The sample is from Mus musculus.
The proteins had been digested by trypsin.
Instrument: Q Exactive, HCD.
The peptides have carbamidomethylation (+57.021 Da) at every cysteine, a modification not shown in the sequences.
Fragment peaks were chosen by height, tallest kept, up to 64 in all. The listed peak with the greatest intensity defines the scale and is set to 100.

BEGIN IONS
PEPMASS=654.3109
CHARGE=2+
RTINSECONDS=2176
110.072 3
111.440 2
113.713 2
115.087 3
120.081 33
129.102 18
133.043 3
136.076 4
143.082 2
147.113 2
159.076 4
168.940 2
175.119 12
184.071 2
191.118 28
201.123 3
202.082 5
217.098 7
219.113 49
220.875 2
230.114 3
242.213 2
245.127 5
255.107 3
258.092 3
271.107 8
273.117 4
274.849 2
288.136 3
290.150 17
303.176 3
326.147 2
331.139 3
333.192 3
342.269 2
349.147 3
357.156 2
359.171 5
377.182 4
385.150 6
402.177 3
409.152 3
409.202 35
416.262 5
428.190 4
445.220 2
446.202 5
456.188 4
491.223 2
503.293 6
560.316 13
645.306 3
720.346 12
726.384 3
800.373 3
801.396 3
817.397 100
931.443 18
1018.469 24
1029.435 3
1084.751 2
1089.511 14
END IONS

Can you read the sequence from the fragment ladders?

In neutral form, the 2+ precursor at m/z 654.3109 has a mass of 1306.607 Da.

Here is the y series, read from the C-terminus and starting from water plus a proton (19.018):
y1 175.119: +156.101 = R
y2 303.176: +128.057 = Q
y3 416.262: +113.086 = L/I
y4 503.293: +87.031 = S
y5 560.316: +57.023 = G
y6 720.346: +160.030 = C(+57.02)
y7 817.397: +97.051 = P
y8 931.443: +114.046 = N
y9 1018.469: +87.026 = S
y10 1089.511: +71.042 = A
From the final y ion to the full peptide (MH+): 218.10 = a gap, perhaps A + F

b series, read from the N-terminus, beginning at a proton (1.007):
b2 219.113: +218.106 = a gap, perhaps A + F
b3 290.150: +71.037 = A
b4 377.182: +87.032 = S
b5 491.223: +114.041 = N

Sequence with mass gaps: [gap 218.106]ASNPCGSLQR. Any L could be I.

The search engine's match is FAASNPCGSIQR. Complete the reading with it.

218.106: FA, 218.106 by calculation
The whole peptide comes to 1306.609 Da, against 1306.607 measured.

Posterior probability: 0.99
Assigned peaks:
817.397 y7
219.113 b2
409.202 y7(2+)
120.081 imm(F)
191.118 a2
1018.469 y9
931.443 y8
290.150 b3
1089.511 y10
560.316 y5
720.346 y6
175.119 y1
503.293 y4
359.171 b4-H2O
416.262 y3
202.082 internal SN
273.117 internal ASN
159.076 internal AS
377.182 b4
303.176 y2
800.373 y7-NH3
133.043 imm(C(cam))
645.306 p-H2O(2+)
255.107 internal ASN-H2O
201.123 internal SI
258.092 internal PC
230.114 internal AAS
115.087 internal AA-CO
491.223 b5
143.082 internal AA
184.071 internal SN-H2O